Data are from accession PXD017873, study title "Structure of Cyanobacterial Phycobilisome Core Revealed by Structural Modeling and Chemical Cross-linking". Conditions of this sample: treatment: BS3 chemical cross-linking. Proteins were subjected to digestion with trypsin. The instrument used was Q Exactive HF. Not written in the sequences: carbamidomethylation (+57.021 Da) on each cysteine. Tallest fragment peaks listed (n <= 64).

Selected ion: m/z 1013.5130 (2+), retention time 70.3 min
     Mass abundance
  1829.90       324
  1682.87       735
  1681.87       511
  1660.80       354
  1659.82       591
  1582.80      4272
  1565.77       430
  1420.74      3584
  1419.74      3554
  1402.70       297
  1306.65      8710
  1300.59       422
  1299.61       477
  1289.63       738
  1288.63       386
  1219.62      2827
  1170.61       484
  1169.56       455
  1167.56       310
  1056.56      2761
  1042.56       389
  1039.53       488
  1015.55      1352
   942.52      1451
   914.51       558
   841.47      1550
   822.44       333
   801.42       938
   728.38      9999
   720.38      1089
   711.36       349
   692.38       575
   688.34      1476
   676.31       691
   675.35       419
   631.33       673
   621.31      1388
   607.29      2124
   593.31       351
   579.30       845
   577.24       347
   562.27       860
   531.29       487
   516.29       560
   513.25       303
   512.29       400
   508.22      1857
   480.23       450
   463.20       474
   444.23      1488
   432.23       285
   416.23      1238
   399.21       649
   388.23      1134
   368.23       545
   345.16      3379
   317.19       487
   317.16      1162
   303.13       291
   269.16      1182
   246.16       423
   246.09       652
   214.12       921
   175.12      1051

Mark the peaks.
728.38 -> y7; 1306.65 -> y12; 1582.80 -> y14; 1420.74 -> y13 13C; 1419.74 -> y13; 345.16 -> b4; 1219.62 -> y11; 1056.56 -> y10; 607.29 -> b6; 841.47 -> y8; 444.23 -> b5; 942.52 -> y9; 416.23 -> a5; 317.16 -> a4; 388.23 -> y4; 720.38 -> b7; 175.12 -> y1; 214.12 -> b3; 579.30 -> a6; 1289.63 -> y12-17; 1682.87 -> y15 13C; 631.33 -> y6; 246.09 -> internal GGM; 692.38 -> a7; 1681.87 -> y15; 1039.53 -> y10-17; 317.19 -> y3; 1565.77 -> y14-17; 246.16 -> y2; 711.36 -> y7-17; 1167.56 -> b11-18; 1402.70 -> y13-17

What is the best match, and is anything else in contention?
VGGMVYISYNTLPGWAAAR 0.99

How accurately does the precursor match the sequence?
From the calculated m/z, 1013.5144, an error of -1.4 ppm follows.